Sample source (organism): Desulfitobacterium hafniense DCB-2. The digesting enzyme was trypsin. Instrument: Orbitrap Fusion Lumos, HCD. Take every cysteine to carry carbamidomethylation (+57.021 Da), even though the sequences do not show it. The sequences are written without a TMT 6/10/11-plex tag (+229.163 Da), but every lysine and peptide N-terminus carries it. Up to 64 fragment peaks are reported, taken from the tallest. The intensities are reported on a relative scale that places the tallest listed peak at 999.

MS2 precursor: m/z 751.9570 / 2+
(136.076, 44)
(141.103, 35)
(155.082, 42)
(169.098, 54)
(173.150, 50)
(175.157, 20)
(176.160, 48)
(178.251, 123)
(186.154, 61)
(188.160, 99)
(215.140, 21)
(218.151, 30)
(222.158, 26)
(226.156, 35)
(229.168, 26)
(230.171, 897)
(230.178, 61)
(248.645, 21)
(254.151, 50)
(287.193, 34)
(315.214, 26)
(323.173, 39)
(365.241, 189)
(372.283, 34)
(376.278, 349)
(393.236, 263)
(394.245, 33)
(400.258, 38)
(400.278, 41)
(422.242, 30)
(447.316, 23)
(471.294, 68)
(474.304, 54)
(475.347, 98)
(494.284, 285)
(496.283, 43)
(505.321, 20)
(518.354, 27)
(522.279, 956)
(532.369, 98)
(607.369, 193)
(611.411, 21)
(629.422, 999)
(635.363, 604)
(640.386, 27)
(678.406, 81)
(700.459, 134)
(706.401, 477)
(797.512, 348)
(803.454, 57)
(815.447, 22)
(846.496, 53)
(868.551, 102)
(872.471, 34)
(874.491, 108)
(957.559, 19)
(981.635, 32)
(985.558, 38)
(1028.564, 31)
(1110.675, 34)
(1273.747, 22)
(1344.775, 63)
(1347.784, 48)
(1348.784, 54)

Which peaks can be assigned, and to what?
376.278: y1
475.347: y2
532.369: y3
629.422: y4
700.459: y5
797.512: y6
868.551: y7
981.635: y8
1110.675: y9
393.236: b1
522.279: b2
635.363: b3
706.401: b4
803.454: b5
874.491: b6
1028.564: b8
611.411: y4-H2O
365.241: a1
494.284: a2
607.369: a3
678.406: a4
846.496: a6
141.103: int(AP-CO)
155.082: int(PG)
169.098: int(AP)
254.151: int(PGV)
323.173: int(PAPG)
422.242: int(PAPGV)
136.076: immonium Y
230.171: tag ion

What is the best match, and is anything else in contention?
YELAPAPGVK - high

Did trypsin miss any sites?
No site was missed.